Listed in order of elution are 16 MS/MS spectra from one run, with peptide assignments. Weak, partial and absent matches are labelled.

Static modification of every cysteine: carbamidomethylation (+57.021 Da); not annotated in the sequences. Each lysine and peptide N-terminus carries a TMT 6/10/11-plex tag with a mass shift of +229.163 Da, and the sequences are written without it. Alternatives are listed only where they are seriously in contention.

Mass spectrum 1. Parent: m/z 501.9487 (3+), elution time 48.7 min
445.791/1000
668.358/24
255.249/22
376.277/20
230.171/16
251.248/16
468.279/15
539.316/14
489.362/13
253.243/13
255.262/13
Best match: HTAEM(ox)EALK, probability 90%
Monoisotopic mass: 1502.8169 Da
Bonds covered: 5 of 8
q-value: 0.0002
Source protein: Apolipoprotein A-Ib (A0A3Q2D4Y7)
Labelled peaks:
cleaved tag	230.171
y1	376.277
b2	468.279
y2	489.362
b3	539.316
b4	668.358

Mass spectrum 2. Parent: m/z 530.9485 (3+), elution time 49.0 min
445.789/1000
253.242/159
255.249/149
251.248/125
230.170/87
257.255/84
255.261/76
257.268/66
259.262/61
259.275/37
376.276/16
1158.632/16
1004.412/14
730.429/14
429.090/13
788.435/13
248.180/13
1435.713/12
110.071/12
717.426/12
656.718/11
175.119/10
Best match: KPGMGGGDEER, probability 90%
Monoisotopic mass: 1589.8237 Da
Bonds covered: 3 of 10
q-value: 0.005
Labelled peaks:
y1	175.119
cleaved tag	230.170
y10	1004.412
b8	1158.632

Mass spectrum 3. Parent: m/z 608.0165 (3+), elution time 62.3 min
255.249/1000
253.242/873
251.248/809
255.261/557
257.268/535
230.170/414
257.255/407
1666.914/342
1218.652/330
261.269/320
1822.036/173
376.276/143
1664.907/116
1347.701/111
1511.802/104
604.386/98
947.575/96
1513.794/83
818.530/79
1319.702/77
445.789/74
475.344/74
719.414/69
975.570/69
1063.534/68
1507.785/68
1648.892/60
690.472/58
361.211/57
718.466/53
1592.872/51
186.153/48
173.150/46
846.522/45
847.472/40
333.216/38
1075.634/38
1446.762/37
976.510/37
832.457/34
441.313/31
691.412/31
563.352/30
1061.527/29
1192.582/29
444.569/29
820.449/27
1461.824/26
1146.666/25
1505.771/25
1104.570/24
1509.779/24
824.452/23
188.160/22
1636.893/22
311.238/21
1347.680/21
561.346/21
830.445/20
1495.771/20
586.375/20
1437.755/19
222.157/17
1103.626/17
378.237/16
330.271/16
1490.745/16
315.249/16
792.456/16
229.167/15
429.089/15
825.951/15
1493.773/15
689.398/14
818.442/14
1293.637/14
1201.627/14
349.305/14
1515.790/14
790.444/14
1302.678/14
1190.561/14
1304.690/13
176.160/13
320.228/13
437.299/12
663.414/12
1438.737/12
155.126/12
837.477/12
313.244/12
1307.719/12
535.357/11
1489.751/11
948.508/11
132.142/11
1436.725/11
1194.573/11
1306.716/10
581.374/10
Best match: MKQEQDEVK, probability 99%
Monoisotopic mass: 1821.0275 Da
Bonds covered: 8 of 8
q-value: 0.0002
Source protein: Calreticulin (A0A3Q2G0E5)
Labelled peaks:
cleaved tag	230.170
a1	333.216
b1	361.211
y1	376.276
y2	475.344
y3-18	586.375
y3	604.386
a2	690.472
b2	718.466
y4	719.414
a3	818.530
y5-17	830.445
b3	846.522
y5	847.472
a4	947.575
b4	975.570
y6	976.510
a5	1075.634
b5	1103.626
y7	1104.570
b6-17	1201.627
b6	1218.652
a7	1319.702
b7	1347.701
b8	1446.762
y8	1461.824
precursor	1822.036

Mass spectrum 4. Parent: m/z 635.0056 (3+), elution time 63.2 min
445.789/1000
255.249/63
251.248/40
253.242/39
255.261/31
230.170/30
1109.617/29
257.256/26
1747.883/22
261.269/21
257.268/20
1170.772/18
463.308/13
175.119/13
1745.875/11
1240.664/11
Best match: TKYEEMQTSATR, probability 90%
Monoisotopic mass: 1901.9923 Da
Bonds covered: 3 of 11
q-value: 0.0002
Source protein: Keratin 8 (A0A3Q2DAH1)
Labelled peaks:
y1	175.119
cleaved tag	230.170
b5	1109.617
b6	1240.664

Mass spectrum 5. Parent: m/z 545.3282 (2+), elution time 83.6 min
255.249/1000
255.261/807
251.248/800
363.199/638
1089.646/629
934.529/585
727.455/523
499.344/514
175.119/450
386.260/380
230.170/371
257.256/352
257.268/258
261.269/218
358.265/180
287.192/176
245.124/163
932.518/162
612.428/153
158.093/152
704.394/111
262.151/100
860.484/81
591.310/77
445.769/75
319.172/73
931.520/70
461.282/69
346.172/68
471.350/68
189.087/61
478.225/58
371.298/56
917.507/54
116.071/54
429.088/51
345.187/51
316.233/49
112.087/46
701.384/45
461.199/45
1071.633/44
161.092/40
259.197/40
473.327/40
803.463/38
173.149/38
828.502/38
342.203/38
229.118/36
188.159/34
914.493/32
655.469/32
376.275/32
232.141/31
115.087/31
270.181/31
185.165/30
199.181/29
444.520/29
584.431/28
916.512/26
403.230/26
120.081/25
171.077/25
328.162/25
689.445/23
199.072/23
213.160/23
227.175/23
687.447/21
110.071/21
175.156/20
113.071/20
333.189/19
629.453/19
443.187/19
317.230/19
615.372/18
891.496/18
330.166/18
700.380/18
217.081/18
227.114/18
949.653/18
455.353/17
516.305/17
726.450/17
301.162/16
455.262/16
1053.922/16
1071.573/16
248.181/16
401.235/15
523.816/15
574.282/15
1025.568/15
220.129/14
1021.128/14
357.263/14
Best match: GVLLDTSR, probability 99%
Monoisotopic mass: 1088.6393 Da
Bonds covered: 7 of 7
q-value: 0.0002
Labelled peaks:
imm. R-17	112.087
y1-17	158.093
y1	175.119
cleaved tag	230.170
y2-17	245.124
a1	259.197
y2	262.151
b1	287.192
internal LDT	330.166
internal LLD	342.203
y3-18	345.187
y3-17	346.172
a2	358.265
y3	363.199
b2	386.260
y4-17	461.199
a3	471.350
y4	478.225
b3	499.344
y5-17	574.282
a4	584.431
y5	591.310
b4	612.428
y6	704.394
b5	727.455
y7	803.463
b6	828.502
precursor	1089.646

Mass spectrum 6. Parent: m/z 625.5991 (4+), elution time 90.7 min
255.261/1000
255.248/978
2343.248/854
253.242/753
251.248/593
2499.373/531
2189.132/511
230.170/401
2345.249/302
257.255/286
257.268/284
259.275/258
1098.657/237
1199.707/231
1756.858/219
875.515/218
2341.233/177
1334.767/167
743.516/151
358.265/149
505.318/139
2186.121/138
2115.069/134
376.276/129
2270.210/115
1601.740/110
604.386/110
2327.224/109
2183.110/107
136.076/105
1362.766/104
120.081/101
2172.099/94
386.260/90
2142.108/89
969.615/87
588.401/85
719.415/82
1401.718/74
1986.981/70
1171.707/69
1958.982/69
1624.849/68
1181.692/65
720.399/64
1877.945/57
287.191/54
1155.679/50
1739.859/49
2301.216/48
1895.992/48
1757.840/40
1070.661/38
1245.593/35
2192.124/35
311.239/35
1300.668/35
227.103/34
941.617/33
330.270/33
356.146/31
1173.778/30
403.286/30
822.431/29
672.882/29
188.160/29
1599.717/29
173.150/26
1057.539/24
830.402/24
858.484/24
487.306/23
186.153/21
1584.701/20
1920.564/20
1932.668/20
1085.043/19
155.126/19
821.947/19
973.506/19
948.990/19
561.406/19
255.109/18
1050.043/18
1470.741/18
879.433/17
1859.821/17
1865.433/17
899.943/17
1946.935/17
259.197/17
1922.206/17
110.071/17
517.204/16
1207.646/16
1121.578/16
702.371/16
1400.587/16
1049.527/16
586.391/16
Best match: GVKPEETYFDRDVEK, probability 99%
Monoisotopic mass: 2498.3625 Da
Bonds covered: 13 of 14
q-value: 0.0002
Source protein: Hydroxymethylglutaryl-CoA synthase (A0A3Q2EHD3)
Labelled peaks:
imm. F	120.081
imm. Y	136.076
cleaved tag	230.170
a1	259.197
b1	287.191
internal PEE	356.146
a2	358.265
y1	376.276
b2	386.260
y2-18	487.306
y2	505.318
y3	604.386
b8-18^2+	672.882
y4	719.415
b3	743.516
y11^2+	830.402
y5-17	858.484
y5	875.515
a5	941.617
b5	969.615
y6-17	973.506
a6	1070.661
b6	1098.657
a7	1171.707
b7-18	1181.692
b7	1199.707
y8	1300.668
a8	1334.767
b8	1362.766
y9	1401.718
b10	1624.849
y12	1756.858
b12	1895.992
precursor	2499.373

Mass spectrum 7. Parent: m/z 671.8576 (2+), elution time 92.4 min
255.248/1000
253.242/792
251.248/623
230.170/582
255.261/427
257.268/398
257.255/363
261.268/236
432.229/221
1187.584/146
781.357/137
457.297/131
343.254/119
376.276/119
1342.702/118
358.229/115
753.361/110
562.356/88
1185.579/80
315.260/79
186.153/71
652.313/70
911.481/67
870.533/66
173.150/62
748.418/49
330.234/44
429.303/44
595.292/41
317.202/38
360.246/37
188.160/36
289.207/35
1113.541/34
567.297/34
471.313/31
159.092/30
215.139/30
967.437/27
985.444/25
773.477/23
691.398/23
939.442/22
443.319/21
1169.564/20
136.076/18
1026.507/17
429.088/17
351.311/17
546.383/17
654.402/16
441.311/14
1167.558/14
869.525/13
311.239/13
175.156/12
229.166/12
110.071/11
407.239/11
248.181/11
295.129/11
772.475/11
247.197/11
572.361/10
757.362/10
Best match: SDYGEWK, probability 90%
Monoisotopic mass: 1341.6971 Da
Bonds covered: 6 of 6
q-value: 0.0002
Source protein: Calreticulin (A0A3Q2G0E5)
Labelled peaks:
imm. Y	136.076
imm. W	159.092
cleaved tag	230.170
a1	289.207
b1	317.202
y1	376.276
b2	432.229
y2	562.356
a3	567.297
b3	595.292
b4	652.313
y3	691.398
y4	748.418
a5	753.361
b5	781.357
y5	911.481
a6	939.442
b6	967.437
y6	1026.507
precursor	1342.702

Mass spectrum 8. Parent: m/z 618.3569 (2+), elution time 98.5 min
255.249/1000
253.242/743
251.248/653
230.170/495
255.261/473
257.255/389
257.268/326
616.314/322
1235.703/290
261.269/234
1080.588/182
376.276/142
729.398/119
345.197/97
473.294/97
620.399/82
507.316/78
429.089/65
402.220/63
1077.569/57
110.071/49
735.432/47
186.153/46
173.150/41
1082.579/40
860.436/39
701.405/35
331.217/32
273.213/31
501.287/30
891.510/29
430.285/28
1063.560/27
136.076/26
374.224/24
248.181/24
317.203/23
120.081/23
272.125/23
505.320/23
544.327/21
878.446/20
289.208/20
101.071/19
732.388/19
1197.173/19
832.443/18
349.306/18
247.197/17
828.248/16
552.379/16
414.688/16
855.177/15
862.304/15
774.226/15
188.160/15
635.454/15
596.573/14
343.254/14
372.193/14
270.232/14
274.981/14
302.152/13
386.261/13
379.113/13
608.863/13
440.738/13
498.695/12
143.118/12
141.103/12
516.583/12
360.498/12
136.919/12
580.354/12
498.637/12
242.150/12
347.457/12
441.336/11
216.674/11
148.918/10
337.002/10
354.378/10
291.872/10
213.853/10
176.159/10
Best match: DGVDLMK, probability 99%
Monoisotopic mass: 1234.6997 Da
Bonds covered: 6 of 6
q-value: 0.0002
Source protein: Biphenyl hydrolase like (BPHL, A0A3Q2G0Q8)
Labelled peaks:
cleaved tag	230.170
a1	317.203
b1	345.197
a2	374.224
y1	376.276
b2	402.220
a3	473.294
b3	501.287
y2	507.316
b4	616.314
y3	620.399
a5	701.405
b5	729.398
y4	735.432
a6	832.443
b6	860.436
y6	891.510
precursor	1235.703

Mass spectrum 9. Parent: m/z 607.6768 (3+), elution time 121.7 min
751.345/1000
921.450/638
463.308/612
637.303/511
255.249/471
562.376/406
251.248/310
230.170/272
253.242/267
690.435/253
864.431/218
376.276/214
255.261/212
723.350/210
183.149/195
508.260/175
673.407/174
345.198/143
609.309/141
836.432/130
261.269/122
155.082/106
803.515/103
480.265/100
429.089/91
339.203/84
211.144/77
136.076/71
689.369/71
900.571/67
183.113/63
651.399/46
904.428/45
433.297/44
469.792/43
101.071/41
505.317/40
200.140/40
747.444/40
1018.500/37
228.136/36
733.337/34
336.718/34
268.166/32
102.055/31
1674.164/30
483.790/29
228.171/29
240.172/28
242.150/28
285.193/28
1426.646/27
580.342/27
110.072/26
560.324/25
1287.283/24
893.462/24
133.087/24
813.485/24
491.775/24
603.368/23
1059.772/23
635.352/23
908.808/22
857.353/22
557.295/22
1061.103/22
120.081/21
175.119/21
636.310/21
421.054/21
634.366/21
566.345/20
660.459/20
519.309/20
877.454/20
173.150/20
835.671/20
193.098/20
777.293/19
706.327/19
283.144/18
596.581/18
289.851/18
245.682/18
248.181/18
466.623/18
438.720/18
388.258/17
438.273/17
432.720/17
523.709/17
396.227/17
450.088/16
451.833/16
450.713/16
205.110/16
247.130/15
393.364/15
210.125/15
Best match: DYENLGPLQVSK, probability 99%
Monoisotopic mass: 1820.0086 Da
Bonds covered: 11 of 11
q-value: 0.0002
Source protein: Electron transfer flavoprotein subunit beta (A0A3Q2DAM2)
Labelled peaks:
imm. Q	101.071
imm. E	102.055
imm. Y	136.076
internal GP	155.082
internal PL-28	183.149
internal NL-28	200.140
internal PL	211.144
internal NL	228.136
cleaved tag	230.170
internal LQ	242.150
internal LGP	268.166
y4-18^2+	336.718
internal PLQ	339.203
b1	345.198
y1	376.276
internal GPLQ	396.227
internal PLQV	438.273
y2	463.308
a2	480.265
b2	508.260
y3	562.376
a3	609.309
b3	637.303
y4-17	673.407
y4	690.435
a4	723.350
b4-18	733.337
b4	751.345
y5	803.515
a5	836.432
b5	864.431
a6	893.462
y6	900.571
b6-17	904.428
b6	921.450
b7	1018.500

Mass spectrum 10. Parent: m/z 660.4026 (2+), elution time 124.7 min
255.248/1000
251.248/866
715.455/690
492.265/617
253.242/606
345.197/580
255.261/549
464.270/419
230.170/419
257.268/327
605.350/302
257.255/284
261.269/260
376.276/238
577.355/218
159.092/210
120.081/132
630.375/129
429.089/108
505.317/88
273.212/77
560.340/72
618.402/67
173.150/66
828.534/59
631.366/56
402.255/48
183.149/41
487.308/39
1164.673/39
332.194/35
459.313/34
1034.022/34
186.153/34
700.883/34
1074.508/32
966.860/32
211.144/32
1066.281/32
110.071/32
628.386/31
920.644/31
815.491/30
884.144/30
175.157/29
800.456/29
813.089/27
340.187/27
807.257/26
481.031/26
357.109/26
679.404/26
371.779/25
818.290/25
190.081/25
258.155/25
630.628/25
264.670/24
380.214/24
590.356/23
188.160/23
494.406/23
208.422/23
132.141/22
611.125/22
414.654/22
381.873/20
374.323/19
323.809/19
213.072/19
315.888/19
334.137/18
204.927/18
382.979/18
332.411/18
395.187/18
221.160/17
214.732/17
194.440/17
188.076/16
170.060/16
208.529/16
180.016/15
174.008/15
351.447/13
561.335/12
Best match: DFIPLEK, probability 98%
Monoisotopic mass: 1318.7902 Da
Bonds covered: 6 of 6
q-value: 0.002
Source protein: Starch-binding domain-containing protein 1 (A0A3Q2DRS7)
Labelled peaks:
imm. F	120.081
cleaved tag	230.170
internal PLE	340.187
b1	345.197
y1	376.276
a2	464.270
y2-18	487.308
b2	492.265
y2	505.317
a3	577.355
b3	605.350
y3	618.402
y4	715.455
b5	815.491
y5	828.534

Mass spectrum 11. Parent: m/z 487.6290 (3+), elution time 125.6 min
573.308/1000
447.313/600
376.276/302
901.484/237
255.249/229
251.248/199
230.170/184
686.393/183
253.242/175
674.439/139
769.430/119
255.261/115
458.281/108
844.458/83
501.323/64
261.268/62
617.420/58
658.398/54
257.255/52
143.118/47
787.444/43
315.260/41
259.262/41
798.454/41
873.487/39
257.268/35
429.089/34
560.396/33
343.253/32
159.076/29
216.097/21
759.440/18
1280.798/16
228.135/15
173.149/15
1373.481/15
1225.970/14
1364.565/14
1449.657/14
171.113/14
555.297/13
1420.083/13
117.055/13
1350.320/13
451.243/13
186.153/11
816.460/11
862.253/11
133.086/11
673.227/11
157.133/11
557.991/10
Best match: IDDLTGGLAK, probability 99%
Monoisotopic mass: 1459.8652 Da
Bonds covered: 9 of 9
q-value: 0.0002
Source protein: Hemoglobin subunit alpha-A (A0A3Q2D3G2)
Labelled peaks:
internal GL-28	143.118
internal TG	159.076
internal GL	171.113
internal TGG	216.097
internal GGL	228.135
cleaved tag	230.170
a1	315.260
b1	343.253
y1	376.276
y2	447.313
b2	458.281
b3-18	555.297
y3	560.396
b3	573.308
y4	617.420
a4	658.398
y5	674.439
b4	686.393
a5	759.440
b5-18	769.430
b5	787.444
a6	816.460
b6	844.458
a7	873.487
b7	901.484

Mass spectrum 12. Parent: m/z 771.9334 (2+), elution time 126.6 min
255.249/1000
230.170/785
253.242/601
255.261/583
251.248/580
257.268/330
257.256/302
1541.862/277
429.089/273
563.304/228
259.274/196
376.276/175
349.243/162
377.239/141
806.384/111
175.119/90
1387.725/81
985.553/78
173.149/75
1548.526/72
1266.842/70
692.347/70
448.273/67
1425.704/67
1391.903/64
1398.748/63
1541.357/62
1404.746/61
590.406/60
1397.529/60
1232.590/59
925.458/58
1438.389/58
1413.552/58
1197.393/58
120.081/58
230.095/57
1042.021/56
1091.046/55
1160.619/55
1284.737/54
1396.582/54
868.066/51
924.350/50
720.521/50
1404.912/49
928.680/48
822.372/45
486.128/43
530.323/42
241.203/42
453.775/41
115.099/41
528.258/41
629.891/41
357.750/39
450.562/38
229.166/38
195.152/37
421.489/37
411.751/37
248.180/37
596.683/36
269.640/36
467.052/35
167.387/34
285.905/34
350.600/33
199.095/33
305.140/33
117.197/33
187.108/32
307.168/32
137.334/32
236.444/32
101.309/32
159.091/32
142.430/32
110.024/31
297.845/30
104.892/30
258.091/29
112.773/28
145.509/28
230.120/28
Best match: FADENFTLK, probability 90%
Monoisotopic mass: 1541.8495 Da
Bonds covered: 7 of 8
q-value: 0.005
Labelled peaks:
imm. F	120.081
cleaved tag	230.170
a1	349.243
y1	376.276
b1	377.239
b2	448.273
b3	563.304
y3	590.406
b4	692.347
b5	806.384

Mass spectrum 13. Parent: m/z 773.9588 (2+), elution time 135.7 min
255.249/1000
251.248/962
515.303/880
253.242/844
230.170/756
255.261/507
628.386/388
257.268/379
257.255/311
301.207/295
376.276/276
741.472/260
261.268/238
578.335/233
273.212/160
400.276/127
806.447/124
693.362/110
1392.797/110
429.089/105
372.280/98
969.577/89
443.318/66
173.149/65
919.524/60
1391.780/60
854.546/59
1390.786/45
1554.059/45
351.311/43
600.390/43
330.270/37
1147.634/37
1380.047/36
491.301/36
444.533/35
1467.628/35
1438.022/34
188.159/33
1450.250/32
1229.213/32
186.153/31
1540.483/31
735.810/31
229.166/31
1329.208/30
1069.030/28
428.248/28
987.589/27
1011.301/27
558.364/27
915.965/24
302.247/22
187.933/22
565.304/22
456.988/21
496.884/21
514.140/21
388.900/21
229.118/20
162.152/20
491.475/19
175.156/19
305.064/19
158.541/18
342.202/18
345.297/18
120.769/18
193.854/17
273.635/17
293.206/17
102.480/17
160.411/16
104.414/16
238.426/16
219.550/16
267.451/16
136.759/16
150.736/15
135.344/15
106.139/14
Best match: AVDLLLDSDK, probability 99%
Monoisotopic mass: 1545.9020 Da
Bonds covered: 9 of 9
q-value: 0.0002
Source protein: Peroxiredoxin-5 (A0A3Q2E111)
Labelled peaks:
cleaved tag	230.170
a1	273.212
b1	301.207
internal DLL	342.202
a2	372.280
y1	376.276
b2	400.276
y2	491.301
b3	515.303
y3	578.335
a4	600.390
b4	628.386
y4	693.362
b5	741.472
y5	806.447
b6	854.546
y6	919.524
b7	969.577
y8	1147.634

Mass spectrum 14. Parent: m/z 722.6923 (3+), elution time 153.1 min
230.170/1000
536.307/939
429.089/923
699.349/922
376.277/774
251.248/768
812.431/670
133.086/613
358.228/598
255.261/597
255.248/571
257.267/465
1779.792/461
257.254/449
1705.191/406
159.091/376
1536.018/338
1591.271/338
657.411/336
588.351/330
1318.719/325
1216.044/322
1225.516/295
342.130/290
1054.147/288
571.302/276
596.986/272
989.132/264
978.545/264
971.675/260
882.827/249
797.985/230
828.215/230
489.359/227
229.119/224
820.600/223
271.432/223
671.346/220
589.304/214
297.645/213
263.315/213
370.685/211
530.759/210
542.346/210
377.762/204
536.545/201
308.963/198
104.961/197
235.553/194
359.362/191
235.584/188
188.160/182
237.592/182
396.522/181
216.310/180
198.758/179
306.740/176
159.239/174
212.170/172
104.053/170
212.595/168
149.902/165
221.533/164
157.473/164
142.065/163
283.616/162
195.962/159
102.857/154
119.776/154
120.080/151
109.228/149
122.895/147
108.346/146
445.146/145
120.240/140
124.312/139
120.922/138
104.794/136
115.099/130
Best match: QPDELLDGMSEWCK, probability 90%
Monoisotopic mass: 2165.0539 Da
Bonds covered: 5 of 13
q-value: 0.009
Labelled peaks:
imm. M	104.053
imm. W	159.091
cleaved tag	230.170
b1	358.228
y1	376.277
y2	536.307
b4	699.349
b5	812.431

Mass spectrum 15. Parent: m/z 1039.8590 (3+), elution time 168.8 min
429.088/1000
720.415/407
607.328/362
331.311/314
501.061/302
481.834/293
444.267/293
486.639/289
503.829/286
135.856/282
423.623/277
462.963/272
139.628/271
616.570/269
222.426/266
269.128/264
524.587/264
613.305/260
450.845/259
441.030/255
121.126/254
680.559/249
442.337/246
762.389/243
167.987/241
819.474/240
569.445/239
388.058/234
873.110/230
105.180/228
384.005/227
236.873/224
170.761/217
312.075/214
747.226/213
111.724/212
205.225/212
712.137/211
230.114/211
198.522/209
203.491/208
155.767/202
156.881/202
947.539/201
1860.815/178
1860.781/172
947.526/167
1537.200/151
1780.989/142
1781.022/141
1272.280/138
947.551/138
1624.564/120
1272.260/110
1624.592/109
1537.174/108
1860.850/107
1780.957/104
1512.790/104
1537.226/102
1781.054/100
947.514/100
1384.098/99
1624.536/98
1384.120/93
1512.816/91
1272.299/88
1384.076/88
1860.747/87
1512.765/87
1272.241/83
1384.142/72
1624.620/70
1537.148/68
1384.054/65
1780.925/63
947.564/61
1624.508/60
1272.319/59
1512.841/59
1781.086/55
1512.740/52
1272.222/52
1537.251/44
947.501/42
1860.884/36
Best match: VDYIVQLPVPMDQATNTEELQEAER, probability 60%
Labelled peaks:
b2	444.267
b3	607.328
b4	720.415
b5	819.474
b6	947.539
b14-18	1780.957

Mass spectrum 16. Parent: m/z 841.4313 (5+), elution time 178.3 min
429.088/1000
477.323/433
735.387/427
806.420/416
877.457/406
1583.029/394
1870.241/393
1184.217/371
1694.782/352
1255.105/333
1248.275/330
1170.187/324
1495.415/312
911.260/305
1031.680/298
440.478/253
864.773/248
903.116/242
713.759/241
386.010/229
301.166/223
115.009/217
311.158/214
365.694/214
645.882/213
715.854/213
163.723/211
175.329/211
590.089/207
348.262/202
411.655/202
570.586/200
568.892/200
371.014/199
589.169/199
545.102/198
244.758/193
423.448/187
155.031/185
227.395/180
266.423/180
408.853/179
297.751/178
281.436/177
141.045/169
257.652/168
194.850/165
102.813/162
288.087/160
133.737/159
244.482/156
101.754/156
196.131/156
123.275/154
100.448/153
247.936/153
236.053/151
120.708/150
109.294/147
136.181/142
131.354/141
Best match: GTAFEAAPVGEGNAASEEVASTPPTGVSEWLEQNLTK, probability 60%
Labelled peaks:
y2	477.323
b5	735.387
b6	806.420
b7	877.457

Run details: The sample analysed here came from Cyprinodon variegatus. Proteins were proteolysed with trypsin. Data acquired on LTQ Orbitrap Elite.